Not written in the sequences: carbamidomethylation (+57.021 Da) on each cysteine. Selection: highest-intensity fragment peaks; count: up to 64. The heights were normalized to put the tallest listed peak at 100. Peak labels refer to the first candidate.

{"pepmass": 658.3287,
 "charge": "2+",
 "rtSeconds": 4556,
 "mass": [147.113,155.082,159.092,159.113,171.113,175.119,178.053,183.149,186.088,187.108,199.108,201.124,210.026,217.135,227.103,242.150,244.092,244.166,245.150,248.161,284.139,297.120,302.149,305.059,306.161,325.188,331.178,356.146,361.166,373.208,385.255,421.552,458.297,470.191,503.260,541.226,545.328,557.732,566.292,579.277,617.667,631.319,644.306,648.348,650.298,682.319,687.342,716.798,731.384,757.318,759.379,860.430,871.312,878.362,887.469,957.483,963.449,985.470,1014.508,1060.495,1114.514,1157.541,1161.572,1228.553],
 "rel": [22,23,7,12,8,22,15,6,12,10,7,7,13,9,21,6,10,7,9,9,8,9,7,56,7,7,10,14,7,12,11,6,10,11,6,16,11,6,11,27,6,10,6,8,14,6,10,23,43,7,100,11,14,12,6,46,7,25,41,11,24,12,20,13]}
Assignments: b2 (155.082), y1 (175.119), b3-H2O (284.139), b3 (302.149), int(NPL) (325.188), y3 (385.255), y6 (731.384), y7 (860.430), y8 (957.483), y9 (1014.508), y10 (1161.572)
Likeliest peptide: GPFGPEMTNPLR (firm, 99%)
Theoretical neutral mass: 1314.6391 Da | Matched intensity: 25% | Backbone bonds with an ion: 7 of 11 | Observed mass: 1314.643 Da | Peptide ends: one end was not made by the enzyme | Order taken from the database: G1-P2, M7-N9, P10-L11

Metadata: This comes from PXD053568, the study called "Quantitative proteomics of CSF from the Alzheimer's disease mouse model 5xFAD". Sampled organism(s): Mus musculus. Experimental condition: material: cerebrospinal fluid. Cleavage enzyme: trypsin. Recorded with HCD fragmentation (instrument: Q Exactive HF).